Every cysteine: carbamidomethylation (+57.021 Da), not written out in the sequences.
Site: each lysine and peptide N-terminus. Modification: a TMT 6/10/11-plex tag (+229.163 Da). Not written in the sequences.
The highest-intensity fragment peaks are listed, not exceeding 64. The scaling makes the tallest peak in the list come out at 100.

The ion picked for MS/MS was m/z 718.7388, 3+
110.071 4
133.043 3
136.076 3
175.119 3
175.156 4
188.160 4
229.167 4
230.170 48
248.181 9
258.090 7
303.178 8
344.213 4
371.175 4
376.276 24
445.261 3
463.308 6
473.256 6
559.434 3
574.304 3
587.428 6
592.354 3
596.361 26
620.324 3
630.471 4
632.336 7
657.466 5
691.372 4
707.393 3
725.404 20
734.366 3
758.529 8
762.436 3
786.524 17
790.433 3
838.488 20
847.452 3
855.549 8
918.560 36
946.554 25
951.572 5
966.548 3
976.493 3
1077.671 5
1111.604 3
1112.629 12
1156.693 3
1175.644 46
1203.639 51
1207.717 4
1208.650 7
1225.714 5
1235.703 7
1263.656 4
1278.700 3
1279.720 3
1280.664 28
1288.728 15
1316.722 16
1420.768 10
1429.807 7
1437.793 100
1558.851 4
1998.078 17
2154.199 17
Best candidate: KAQCPCILEGYK, probability 99%
Modifications: only the fixed ones; Molecular formula: C87[13C]12H163N20[15N]3O25S2; Theoretical neutral mass: 2153.1946 Da; Error: +0.0 ppm; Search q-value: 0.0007; Source protein: Mucin-6 (MUC6, Q6W4X9); Position in protein: 718-729; Precursor neutral mass: 2153.195 Da
Ion assignments: 1203.64 b_6, 230.17 tag ion, 1175.64 a_6, 918.56 a_4, 596.36 y_3, 946.55 b_4, 376.28 y_1, 838.49 y_5, 725.40 y_4, 786.52 b_3, 2154.20 parent, 1316.72 b_7, 1288.73 a_7, 758.53 a_3, 1429.81 b_8, 1208.65 y_8, 587.43 b_1, 951.57 y_6, 1558.85 b_9, 630.47 a_2, 371.18 int PCI, 707.39 y_4-18, 559.43 a_1, 136.08 immonium Y, 1111.60 y_7, 133.04 immonium C(cam)

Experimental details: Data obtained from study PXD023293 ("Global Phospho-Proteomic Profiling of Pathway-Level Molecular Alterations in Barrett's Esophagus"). Sample from Homo sapiens. Experimental condition: material: esophageal biopsy; multiplexed: Barrett's esophagus, paired adjacent normal and non-Barrett's control biopsies. The protease used was trypsin. Run on Q Exactive HF-X. Multiply charged fragments may be listed at their singly charged m/z, since the data were charge-deconvoluted.